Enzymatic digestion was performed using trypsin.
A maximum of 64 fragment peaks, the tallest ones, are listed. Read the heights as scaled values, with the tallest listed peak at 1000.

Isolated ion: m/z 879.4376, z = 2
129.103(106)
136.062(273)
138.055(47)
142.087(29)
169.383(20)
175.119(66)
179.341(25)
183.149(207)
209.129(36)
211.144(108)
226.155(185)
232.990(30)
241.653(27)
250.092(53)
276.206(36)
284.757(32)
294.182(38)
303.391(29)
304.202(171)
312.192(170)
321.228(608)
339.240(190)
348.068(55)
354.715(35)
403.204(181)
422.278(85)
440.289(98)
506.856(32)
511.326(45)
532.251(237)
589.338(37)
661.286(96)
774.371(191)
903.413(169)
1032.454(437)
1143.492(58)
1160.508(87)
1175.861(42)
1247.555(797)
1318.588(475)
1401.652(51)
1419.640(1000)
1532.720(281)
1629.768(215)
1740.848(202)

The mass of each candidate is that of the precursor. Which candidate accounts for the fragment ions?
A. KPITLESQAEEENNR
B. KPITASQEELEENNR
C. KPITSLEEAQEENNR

B

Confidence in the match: 0.99
Fragment matches: y1+ 175.119, int(PI-CO) 183.149, b2-NH3+ 209.129, int(PI) 211.144, b2+ 226.155, int(PIT-H2O) 294.182, int(PIT) 312.192, b3-H2O+ 321.228, b3+ 339.240, y3+ 403.204, b4-H2O+ 422.278, b4+ 440.289, b5+ 511.326, y4+ 532.251, y5+ 661.286, y6+ 774.371, y7+ 903.413, y8+ 1032.454, y9-NH3+ 1143.492, y9+ 1160.508, y10+ 1247.555, y11+ 1318.588, y12-H2O+ 1401.652, y12+ 1419.640, y13+ 1532.720, y14+ 1629.768